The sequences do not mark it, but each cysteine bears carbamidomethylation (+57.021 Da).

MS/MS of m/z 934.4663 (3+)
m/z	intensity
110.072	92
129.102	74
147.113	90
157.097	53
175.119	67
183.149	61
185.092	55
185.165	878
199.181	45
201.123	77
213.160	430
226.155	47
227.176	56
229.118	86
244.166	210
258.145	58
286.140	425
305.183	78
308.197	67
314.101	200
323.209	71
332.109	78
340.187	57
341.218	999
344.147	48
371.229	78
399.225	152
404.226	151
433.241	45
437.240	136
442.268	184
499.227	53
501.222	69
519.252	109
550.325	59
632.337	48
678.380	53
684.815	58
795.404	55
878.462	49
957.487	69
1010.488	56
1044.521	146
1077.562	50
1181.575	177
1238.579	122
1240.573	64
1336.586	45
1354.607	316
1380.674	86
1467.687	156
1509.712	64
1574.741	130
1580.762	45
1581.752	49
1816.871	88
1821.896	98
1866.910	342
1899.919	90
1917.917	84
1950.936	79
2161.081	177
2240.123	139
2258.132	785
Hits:
1. IVEDSPPIELQAEAQHSSGEIETPPK [0.99]
Modifications: none
Chemical formula: C121H193N31O45
Theoretical neutral mass: 2800.3767 Da
Precursor error: +0.1 ppm
Intensity explained: 65%
From protein: DNA-directed RNA polymerase subunit beta (LOC118273727, A0A2H1WJP6)
Stretches of unproven order: I1-V2, E3-S5, P7-I8, L10-Q11, A14-Q15, S18-E22
Labelled peaks: imm. H 110.072 | y1-18 129.102 | y1 147.113 | int. SP-28 157.097 | int. SP 185.092 | a2 185.165 | int. VE-28 201.123 | b2 213.160 | y2-18 226.155 | int. VE 229.118 | y2 244.166 | int. PPI 308.197 | int. EDS-18 314.101 | y3-18 323.209 | int. EDS 332.109 | int. PIE 340.187 | y3 341.218 | int. VED 344.147 | int. PPIE 437.240 | y4 442.268 | int. PPIEL 550.325 | int. PPIELQ 678.380 | y9 957.487 | y10 1044.521 | y11 1181.575 | y13 1380.674 | y14 1509.712 | y15 1580.762 | y15 isotope 1581.752 | y17 1821.896 | y18 1950.936 | y20 2161.081 | y21-18 2240.123 | y21 2258.132

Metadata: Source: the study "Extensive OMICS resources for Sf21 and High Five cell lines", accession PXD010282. Organisms in this study: Spodoptera frugiperda and Trichoplusia ni. Experimental condition: strain: Sf21; material: cells; extract: tryptic peptides, high pH reversed-phase prefractionated; method: MaxQuant Andromeda peak list, HCD FTMS. The peptides come from proteins digested with trypsin. Multiply charged fragments may be listed at their singly charged m/z, since the data were charge-deconvoluted.